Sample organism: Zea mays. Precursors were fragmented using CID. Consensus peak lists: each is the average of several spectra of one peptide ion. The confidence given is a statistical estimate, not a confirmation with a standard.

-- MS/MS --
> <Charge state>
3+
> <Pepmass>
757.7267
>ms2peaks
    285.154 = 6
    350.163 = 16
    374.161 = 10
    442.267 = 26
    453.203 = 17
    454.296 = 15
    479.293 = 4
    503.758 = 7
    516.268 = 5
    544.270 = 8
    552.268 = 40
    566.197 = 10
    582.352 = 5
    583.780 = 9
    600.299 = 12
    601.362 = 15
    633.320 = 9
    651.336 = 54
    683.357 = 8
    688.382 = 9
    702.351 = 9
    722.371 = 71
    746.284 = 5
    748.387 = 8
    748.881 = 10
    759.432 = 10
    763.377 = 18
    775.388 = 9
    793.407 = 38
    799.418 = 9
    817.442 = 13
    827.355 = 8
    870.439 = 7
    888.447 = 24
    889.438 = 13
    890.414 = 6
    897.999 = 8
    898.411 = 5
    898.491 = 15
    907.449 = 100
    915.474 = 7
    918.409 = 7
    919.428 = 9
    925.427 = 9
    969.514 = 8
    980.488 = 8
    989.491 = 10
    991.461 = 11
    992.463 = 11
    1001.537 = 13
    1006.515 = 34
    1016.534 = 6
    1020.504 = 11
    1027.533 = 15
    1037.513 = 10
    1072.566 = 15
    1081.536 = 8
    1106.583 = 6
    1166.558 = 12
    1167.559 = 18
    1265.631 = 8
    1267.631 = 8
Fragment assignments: [(285.154, "int VNA"), (453.203, "y3+"), (454.296, "b4+"), (503.758, "y9++"), (552.268, "y4+"), (601.362, "b5+"), (633.320, "y5-H2O+"), (651.336, "y5+"), (722.371, "y6+"), (793.407, "y7+"), (799.418, "b7-H2O+"), (889.438, "y8-H2O+"), (890.414, "y8-NH3+"), (907.449, "y8+"), (980.488, "b8+"), (989.491, "y9-NH3+"), (1006.515, "y9+"), (1037.513, "b9+"), (1166.558, "b10+"), (1265.631, "b11+")]
Peptide candidates:
- LVQLFSEYGEVVNAAVVYDR | 99%
Elemental formula: C104H159N25O32
Calculated monoisotopic mass: 2270.1583 Da
Share of listed intensity explained: 53%
Residues the ladder does not order: L1-L4, S6-Y8, Y18-R20